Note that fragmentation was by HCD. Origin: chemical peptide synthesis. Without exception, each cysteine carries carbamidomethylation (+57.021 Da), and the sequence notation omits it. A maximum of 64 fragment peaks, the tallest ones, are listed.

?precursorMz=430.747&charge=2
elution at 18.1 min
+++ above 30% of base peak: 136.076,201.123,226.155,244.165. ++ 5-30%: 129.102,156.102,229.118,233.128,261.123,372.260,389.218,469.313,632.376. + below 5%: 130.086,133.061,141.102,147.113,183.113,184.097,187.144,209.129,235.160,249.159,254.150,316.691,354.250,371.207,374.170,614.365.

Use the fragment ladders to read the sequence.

The precursor m/z of 430.747 at charge 2+ translates to a neutral mass of 859.479 Da.

For the y series, read from the C-terminus and start from water plus a proton (19.018):
y1 147.113: +128.095 = K
y2 244.165: +97.052 = P
y3 372.260: +128.095 = K
y4 469.313: +97.053 = P
y5 632.376: +163.063 = Y
From the end of the y ladder to the whole peptide (MH+): 228.11 = perhaps D + L/I, or E + V, or M + P (order unknown)

What the steps support is [gap 228.11]YPKPK; they leave the rest open.

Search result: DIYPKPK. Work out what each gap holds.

228.11: DI, 228.111 by calculation
The peptide's calculated mass is 859.480 Da.

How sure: near certain, 99%
Labelled peaks:
201.123  a2
244.165  y2
136.076  immonium Y
226.155  y2-H2O
129.102  y1-H2O
469.313  y4
632.376  y5
389.218  int. YPK
229.118  b2
372.260  y3
233.128  int. YP-CO
261.123  int. YP
147.113  y1
235.160  y4++
130.086  y1-NH3
354.250  y3-H2O
316.691  y5++
374.170  b3-H2O